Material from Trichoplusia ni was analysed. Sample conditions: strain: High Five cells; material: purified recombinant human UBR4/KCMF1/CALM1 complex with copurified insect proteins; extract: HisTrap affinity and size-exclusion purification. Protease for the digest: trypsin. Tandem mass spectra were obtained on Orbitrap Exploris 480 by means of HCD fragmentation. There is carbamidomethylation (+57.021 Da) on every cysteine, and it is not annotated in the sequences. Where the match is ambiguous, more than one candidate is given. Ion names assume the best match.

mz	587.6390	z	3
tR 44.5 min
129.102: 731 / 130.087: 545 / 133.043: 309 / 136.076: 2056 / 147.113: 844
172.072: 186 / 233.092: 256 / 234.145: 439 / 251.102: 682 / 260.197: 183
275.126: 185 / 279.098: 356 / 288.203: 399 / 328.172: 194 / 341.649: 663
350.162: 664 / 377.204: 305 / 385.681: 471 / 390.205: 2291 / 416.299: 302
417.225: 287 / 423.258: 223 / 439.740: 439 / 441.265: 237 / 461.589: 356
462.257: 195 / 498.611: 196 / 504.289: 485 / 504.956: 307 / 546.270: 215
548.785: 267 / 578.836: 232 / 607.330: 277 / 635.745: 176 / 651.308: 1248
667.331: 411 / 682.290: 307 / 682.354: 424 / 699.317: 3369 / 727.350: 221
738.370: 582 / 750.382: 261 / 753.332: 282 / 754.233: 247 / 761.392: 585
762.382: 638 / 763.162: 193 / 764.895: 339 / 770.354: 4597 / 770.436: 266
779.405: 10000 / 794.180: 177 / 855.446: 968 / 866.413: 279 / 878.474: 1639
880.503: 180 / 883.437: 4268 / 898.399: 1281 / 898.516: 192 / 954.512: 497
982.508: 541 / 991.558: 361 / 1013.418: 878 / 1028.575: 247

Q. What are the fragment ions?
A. 147.113 (y1 +K), 234.145 (y2 +S), 682.354 (y5 +YRE), 779.405 (y6 +P), 390.205 (y6 2+), 878.474 (y7 +V), 439.740 (y7 2+), 991.558 (y8 +L), 172.072 (b1 +[Carbamyl]-Q), 328.172 (b2 +R), 699.317 (b6), 350.162 (b6 2+), 770.354 (b7 +A), 385.681 (b7 2+), 883.437 (b8 +L), 982.508 (b9 +V), 129.102 (y1-H2O), 130.087 (y1-NH3), 761.392 (y6-H2O), 762.382 (y6-NH3), 682.290 (b6-NH3), 341.649 (b6-NH3 2+), 753.332 (b7-NH3), 866.413 (b8-NH3), 855.446 (a8), 954.512 (a9), 417.225 (internal PYR), 546.270 (internal PYRE), 136.076 (Imm-Y)

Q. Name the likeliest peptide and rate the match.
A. [Carbamyl]-QRAGQDALVPYRESK
Probability: 90%

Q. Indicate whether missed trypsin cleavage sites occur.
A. n = 2; after R2 and R12.

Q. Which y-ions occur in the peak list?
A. y1, y2, y5, y6, y7 and y8.

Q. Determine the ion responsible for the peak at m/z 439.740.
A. The ion at m/z 439.740 is y7 2+, corresponding to the last 7 residues (VPYRESK), charge 2+.

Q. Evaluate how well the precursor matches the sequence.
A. Computed m/z 587.6395, giving -0.8 ppm error.